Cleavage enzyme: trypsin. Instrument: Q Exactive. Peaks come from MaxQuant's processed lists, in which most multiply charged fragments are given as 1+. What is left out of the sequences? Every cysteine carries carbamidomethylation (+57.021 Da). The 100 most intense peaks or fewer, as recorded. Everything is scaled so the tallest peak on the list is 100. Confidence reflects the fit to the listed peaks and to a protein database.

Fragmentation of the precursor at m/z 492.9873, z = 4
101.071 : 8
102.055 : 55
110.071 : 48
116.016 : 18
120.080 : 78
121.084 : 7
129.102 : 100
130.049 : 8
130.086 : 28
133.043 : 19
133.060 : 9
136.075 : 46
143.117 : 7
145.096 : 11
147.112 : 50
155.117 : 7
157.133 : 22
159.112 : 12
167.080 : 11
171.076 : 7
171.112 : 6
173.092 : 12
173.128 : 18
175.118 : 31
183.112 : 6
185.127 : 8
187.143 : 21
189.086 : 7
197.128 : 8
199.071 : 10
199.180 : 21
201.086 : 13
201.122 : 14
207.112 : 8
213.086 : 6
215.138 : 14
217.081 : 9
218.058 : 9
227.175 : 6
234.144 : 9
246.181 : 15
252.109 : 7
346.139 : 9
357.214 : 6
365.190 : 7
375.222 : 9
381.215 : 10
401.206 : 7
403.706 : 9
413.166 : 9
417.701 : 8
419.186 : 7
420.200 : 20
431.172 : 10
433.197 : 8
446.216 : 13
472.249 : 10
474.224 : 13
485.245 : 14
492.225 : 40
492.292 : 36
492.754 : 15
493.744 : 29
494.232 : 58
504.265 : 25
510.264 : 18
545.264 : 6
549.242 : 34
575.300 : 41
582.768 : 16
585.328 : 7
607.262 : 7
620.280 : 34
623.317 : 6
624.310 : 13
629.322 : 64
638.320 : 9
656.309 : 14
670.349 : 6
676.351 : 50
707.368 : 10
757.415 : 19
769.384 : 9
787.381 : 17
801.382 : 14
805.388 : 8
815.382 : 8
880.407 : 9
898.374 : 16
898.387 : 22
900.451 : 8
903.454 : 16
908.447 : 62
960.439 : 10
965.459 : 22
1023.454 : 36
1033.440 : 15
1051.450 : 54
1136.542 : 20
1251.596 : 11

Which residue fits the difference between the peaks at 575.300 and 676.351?
With a residue mass of 101.048, threonine (T) matches the gap of 101.051.

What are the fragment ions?
102.055 E immonium; 129.102 b2++; 130.086 y1-NH3; 133.043 C(cam) immonium; 147.112 y1; 246.181 y2; 357.214 y3-H2O; 375.222 y3; 417.701 b7++; 431.172 internal EDSV; 446.216 b8++; 504.265 y4; 575.300 y5; 582.768 b10++; 676.351 y6; 787.381 y7-H2O; 805.388 y7; 1023.454 a9; 1033.440 b9-H2O; 1051.450 b9

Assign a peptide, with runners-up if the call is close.
KKM(+15.99)EDSVGCLETAEEVK, 99%

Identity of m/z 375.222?
The identity of the m/z 375.222 peak is y3: the last 3 residues (EVK), charge 1+.